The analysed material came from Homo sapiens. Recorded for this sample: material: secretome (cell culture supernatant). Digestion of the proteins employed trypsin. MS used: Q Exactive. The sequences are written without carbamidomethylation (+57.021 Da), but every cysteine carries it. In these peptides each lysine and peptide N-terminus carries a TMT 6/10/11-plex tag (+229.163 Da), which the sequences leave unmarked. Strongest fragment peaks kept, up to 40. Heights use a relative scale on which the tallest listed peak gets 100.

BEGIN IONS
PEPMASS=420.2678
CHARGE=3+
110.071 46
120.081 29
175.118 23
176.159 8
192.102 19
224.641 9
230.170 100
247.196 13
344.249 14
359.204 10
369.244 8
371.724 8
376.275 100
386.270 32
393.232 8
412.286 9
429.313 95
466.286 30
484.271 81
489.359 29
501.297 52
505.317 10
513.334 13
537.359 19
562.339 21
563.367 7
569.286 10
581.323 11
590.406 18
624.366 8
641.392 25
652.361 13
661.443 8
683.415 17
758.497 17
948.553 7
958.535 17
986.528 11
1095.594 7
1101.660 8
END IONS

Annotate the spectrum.
y1 376.275, y2 489.359, y3 590.406, y4 661.443, y5 758.497, b1 386.270, b2 501.297, b2-NH3 484.271, b3-NH3 581.323, b4-NH3 652.361, tag ion 230.170

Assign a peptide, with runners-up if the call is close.
RDPATLK
Probability correct: 99%

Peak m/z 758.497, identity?
m/z 758.497 = y5; the last 5 residues (PATLK), charge 1+.

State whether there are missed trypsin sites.
No cut occurred after R1, so the count is 1.

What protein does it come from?
Inositol monophosphatase 2 (IMPA2, O14732), residues 178 to 184.